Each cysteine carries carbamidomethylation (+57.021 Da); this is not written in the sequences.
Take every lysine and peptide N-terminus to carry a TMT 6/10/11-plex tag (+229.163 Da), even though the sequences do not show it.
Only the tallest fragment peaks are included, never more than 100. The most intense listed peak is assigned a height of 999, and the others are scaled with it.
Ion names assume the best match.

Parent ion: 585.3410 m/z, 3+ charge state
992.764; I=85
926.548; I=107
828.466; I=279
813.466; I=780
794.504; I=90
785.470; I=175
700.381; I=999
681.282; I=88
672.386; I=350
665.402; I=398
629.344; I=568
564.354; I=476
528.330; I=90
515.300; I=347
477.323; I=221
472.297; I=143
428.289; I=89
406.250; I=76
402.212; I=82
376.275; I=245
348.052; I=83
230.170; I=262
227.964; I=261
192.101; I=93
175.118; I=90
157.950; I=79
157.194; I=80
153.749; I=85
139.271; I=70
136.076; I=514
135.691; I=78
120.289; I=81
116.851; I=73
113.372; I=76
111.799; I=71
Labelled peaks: 376.275 = y1; 477.323 = y2; 564.354 = y3; 665.402 = y4; 828.466 = y5; 515.300 = b3; 629.344 = b4; 700.381 = b5; 813.466 = b6; 926.548 = b7; 672.386 = a5; 785.470 = a6; 136.076 = Y immonium; 230.170 = tag ion
Assignment: GLDNALIYTSTK (0.99)
PTMs: only the fixed ones
Theoretical neutral mass: 1753.0027 Da
Intensity explained: 74%
Cleavages seen: 9 of 11
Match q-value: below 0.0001
Order not fixed by the main ion series: G1-D3

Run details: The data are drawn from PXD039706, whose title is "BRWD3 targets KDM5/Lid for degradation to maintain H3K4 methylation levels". Source species: Drosophila melanogaster. Sample details: material: embryos; time: 18-24 h after egg laying; extract: anti-HA immunoprecipitation; mixed conditions: BRWD3-HA IP and Oregon-R control IP, 3 replicates each. Protease for the digest: trypsin. MS instrument: Orbitrap Fusion | fragmentation: HCD.